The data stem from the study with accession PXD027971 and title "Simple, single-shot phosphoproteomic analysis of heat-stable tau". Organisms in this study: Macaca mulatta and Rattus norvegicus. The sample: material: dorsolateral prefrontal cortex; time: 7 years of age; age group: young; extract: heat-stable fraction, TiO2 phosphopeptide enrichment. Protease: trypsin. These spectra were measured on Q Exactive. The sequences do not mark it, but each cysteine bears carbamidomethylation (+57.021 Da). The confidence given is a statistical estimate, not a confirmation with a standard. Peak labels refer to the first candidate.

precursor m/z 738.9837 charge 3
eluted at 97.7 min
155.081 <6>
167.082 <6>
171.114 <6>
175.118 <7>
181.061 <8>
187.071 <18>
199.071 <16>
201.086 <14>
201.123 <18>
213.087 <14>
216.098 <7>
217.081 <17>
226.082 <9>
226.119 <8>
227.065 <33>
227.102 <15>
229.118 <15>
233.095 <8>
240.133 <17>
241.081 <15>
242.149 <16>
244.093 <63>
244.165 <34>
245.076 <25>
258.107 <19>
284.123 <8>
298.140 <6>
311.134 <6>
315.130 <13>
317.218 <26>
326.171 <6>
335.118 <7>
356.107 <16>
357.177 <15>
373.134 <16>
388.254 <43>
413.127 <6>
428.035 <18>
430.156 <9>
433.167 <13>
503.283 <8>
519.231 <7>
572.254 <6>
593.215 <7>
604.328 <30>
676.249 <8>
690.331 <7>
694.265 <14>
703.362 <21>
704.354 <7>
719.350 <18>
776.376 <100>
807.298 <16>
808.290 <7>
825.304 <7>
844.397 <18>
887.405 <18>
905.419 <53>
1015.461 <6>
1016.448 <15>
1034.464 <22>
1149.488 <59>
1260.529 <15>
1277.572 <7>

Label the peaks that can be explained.
y3 317.218; y4 388.254; y5 503.283; y6 604.328; y7 719.350; y8 776.376; y9 905.419; y10 1034.464; y11 1149.488; b2 244.093; b3 373.134; b4 430.156; b5 593.215; b6 694.265; b7 825.304; y9-H2O 887.405; y10-H2O 1016.448; y12-NH3 1260.529; b2-H2O 226.082; b2-NH3 227.065; b3-NH3 356.107; b4-NH3 413.127; b6-H2O 676.249; b7-H2O 807.298; a2 216.098; internal GL 171.114; internal EG 187.071; internal DT-H2O 199.071; internal DT 217.081; internal TM 233.095; internal LQ 242.149; internal DQ(deam) 245.076; internal QE 258.107; internal QEG 315.130; internal LQD 357.177

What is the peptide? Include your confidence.
DQEGYTMLQDQ(deam)EGDTDAGLK
Reliability: 90%
Competing matches: nothing close